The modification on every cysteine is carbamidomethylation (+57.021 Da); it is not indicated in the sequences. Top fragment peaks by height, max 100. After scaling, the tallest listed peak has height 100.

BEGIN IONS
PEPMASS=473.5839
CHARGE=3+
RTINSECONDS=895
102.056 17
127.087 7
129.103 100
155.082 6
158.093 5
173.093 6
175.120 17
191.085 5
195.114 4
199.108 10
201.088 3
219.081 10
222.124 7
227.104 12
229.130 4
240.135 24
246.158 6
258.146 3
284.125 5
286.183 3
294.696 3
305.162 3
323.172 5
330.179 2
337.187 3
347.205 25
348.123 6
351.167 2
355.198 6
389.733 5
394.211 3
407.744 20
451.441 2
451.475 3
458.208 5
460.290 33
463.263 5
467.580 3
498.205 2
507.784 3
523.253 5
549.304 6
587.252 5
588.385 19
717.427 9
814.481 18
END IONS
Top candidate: EKM[Oxidation]AEPEKLTAR
Assignment confidence: confident
Modifications: oxidation on M3; Formula: C59H103N17O21S; Calculated monoisotopic mass: 1417.7235 Da; Explained intensity: 65%; Bonds covered: 9 of 11; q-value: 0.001; From protein: Sushi repeat-containing protein SRPX2 (SRPX2, O60687); Protein positions: 191-202; Organism: Homo sapiens; Measured neutral mass: 1417.730 Da; Residues the ladder does not order: E1-K2, A4-E5
Peak identities:
  102.056 a1
  155.082 int TA-H2O
  158.093 y1-NH3
  173.093 int TA
  175.120 y1
  191.085 int M[Oxidation]A-CO
  199.108 int EP-CO
  201.088 int AE
  219.081 int M[Oxidation]A
  227.104 int EP
  229.130 y2-NH3
  240.135 b2-H2O
  246.158 y2
  258.146 b2
  286.183 y5-NH3(2+)
  294.696 y5(2+)
  330.179 y3-NH3
  337.187 int PEK-H2O
  347.205 y3
  348.123 int M[Oxidation]AE
  355.198 int PEK
  407.744 y7(2+)
  458.208 b4-H2O
  460.290 y4
  463.263 y8-H2O(2+)
  467.580 prec-H2O(3+)
  507.784 y9(2+)
  587.252 b5-H2O
  588.385 y5
  717.427 y6
  814.481 y7

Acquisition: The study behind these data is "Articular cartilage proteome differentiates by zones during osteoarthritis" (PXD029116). Sample species: Homo sapiens. The digesting enzyme was trypsin. Instrument for these spectra: Q Exactive.